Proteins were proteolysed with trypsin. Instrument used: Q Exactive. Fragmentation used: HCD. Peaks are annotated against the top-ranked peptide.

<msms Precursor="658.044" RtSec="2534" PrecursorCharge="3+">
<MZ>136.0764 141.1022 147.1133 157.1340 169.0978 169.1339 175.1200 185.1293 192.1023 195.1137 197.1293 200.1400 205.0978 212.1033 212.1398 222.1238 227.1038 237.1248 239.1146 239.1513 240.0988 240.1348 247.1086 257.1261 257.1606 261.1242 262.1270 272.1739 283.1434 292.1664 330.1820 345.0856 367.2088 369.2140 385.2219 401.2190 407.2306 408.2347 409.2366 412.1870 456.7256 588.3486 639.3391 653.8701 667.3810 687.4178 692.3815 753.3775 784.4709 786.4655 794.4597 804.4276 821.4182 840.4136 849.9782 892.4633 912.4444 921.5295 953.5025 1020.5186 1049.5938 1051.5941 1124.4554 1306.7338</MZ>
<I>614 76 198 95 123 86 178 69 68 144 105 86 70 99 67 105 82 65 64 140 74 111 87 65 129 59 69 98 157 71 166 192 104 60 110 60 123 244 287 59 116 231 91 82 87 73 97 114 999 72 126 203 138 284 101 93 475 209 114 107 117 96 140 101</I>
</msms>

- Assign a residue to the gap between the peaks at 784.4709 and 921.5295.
  Observed difference: 137.0586. Matching residue: histidine (H). Residue mass: 137.0589.

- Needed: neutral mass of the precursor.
  1971.110 Da, calculated as (m/z − 1.00728) × 3.

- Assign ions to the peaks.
  175.1200 y1; 588.3486 y5; 687.4178 y6; 784.4709 y7; 921.5295 y8; 1049.5938 y9; 1306.7338 y12; 653.8701 y12²⁺; 794.4597 y15²⁺; 257.1606 b2; 385.2219 b3; 1051.5941 b10; 849.9782 y16-NH3²⁺; 239.1513 b2-H2O; 240.1348 b2-NH3; 367.2088 b3-H2O; 369.2140 internal PALS

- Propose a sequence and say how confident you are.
  KQQPALSGLQHPVATLQR (0.99)

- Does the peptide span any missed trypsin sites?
  1 left uncut: after K1.

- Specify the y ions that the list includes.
  y1, y5, y6, y7, y8, y9, y12 and y15.